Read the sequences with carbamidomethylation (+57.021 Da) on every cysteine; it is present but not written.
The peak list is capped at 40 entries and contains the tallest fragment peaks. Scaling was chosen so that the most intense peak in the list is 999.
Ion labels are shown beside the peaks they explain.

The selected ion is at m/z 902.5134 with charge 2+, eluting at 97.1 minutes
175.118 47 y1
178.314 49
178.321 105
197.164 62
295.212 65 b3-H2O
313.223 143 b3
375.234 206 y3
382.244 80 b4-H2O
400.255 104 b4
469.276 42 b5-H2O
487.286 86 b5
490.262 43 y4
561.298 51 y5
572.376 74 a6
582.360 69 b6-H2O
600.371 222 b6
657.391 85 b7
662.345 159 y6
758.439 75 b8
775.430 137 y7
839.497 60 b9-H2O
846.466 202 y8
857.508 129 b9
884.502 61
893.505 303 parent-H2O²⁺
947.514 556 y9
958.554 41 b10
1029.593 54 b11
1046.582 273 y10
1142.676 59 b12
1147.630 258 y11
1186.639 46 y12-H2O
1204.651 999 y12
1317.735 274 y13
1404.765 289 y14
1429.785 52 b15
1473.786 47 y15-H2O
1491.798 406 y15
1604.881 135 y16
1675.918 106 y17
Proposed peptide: KALSSLGTVTALTADLSR (99%)
Modified residues: none
Molecular formula: C77H138N22O27
Share of listed intensity explained: 96%
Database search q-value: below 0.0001
Measured neutral mass: 1803.012 Da
Order taken from the database: L16-S17

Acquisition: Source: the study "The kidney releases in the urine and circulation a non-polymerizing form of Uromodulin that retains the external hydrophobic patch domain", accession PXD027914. Digest: trypsin. The technique used to fragment the peptides was HCD.